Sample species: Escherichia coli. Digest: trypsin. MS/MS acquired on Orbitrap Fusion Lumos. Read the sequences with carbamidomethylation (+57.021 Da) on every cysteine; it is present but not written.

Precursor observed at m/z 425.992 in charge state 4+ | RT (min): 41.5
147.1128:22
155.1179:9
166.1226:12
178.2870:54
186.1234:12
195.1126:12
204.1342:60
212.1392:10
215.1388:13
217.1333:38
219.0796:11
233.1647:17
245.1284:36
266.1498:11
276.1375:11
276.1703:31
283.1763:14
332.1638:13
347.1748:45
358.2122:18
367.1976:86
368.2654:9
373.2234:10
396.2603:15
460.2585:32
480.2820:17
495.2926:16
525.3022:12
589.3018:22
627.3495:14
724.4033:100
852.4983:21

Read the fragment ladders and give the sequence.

From precursor m/z 425.992 and charge 4+, the neutral mass comes to 1699.939 Da.

y fragments, read from the C-terminus, starting with one water and one proton (19.018):
y1 147.1128: +128.0950 = K
y2 204.1342: +57.0214 = G
y3 367.1976: +163.0634 = Y
y4 480.2820: +113.0844 = L/I
y5 627.3495: +147.0675 = F
y6 724.4033: +97.0538 = P
y7 852.4983: +128.0950 = K
Last y ion to whole peptide (MH+): 848.45 = an unread stretch

b series, read from the N-terminus, beginning at a proton (1.007):
b2 276.1375: +275.1302 = a gap that could be F + Q, or K + M(+15.99)
b3 347.1748: +71.0373 = A
b4 460.2585: +113.0837 = L/I
b5 589.3018: +129.0433 = E

Across the two ladders, b 589.3018 to the complement of y 852.4983: 260.15 = a gap that could be F + L/I

Putting the steps together: [275.1302]ALE[260.15]KPFLYGK. This is not a full sequence. Leu and Ile weigh the same, so both are written L.

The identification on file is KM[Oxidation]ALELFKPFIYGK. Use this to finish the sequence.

275.1302 Da is KM[Oxidation], whose residues add up to 275.130.
260.15 Da is LF, whose residues add up to 260.152.
Peptide mass: 1699.937 Da (calculated).

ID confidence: 99%
Assigned peaks: y1 +K (147.1128); y2 +G (204.1342); y3 +Y (367.1976); y4 +I (480.2820); y5 +F (627.3495); y6 +P (724.4033); y7 +K (852.4983); b2 +KM[Oxidation] (276.1375); b3 +A (347.1748); b4 +L (460.2585); b5 +E (589.3018); y2-H2O (186.1234); b2-CH4SO (212.1392); b3-CH4SO (283.1763); b4-CH4SO (396.2603); b5-CH4SO (525.3022); PF-CO internal (217.1333); M[Oxidation]A internal (219.0796); PF internal (245.1284); FK internal (276.1703); M[Oxidation]AL internal (332.1638); PFI internal (358.2122); FKP internal (373.2234)